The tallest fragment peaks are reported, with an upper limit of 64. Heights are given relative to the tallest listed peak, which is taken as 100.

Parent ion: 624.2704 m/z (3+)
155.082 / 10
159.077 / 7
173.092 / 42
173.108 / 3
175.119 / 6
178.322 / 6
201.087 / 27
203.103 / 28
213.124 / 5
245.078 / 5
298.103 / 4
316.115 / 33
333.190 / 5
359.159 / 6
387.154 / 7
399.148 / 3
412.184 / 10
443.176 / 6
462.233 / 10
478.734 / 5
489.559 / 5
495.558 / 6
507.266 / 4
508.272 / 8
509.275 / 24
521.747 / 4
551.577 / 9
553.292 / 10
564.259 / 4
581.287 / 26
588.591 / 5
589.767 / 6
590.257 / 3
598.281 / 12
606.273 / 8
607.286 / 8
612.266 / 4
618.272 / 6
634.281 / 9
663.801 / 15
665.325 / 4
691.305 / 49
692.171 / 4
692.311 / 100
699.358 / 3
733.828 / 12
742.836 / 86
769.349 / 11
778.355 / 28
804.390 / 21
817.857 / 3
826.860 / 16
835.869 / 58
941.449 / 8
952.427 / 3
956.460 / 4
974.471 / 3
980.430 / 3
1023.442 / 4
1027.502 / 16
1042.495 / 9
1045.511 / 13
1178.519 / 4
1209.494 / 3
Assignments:
m/z 175.119: y1 +R
m/z 333.190: y3 +AS
m/z 462.233: y4 +E
m/z 634.281: y6 +GD
m/z 691.305: y7 +G
m/z 804.390: y8 +L
m/z 941.449: y9 +H
m/z 1042.495: y10 +T
m/z 521.747: y10²⁺
m/z 663.801: y12²⁺ +M(ox)H
m/z 692.311: y13²⁺ +G
m/z 742.836: y14²⁺ +T
m/z 778.355: y15²⁺ +A
m/z 835.869: y16²⁺ +D
m/z 201.087: b2 +AE
m/z 316.115: b3 +D
m/z 387.154: b4 +A
m/z 733.828: y14-H2O²⁺
m/z 769.349: y15-H2O²⁺
m/z 826.860: y16-H2O²⁺
m/z 298.103: b3-H2O
m/z 173.092: a2
m/z 359.159: a4
m/z 618.272: precursor-H2O³⁺
m/z 159.077: int(TG)
m/z 245.078: int(ED)
m/z 443.176: int(TGM(ox)H)
Candidate: AEDATGM(ox)HTHLGGDEASR - 98%
Mods: oxidation on M7 | Molecular formula: C73H115N25O31S | Theoretical neutral mass: 1869.7912 Da | Precursor mass error: -1.0 ppm | Share of listed intensity explained: 68% | Observed mass: 1869.789 Da | Residues whose order the peaks leave open: A1-E2, M7-H8, G13-D14, A16-S17

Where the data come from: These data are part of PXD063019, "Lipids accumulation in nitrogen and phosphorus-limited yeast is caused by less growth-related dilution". Species in the dataset: Yarrowia lipolytica and Rhodotorula toruloides. Conditions of this sample: strain: IFO0880; material: cells; method: label-free data-dependent acquisition, Orbitrap Fusion Lumos. Protein digestion was performed with trypsin. Ion dissociation was performed by HCD.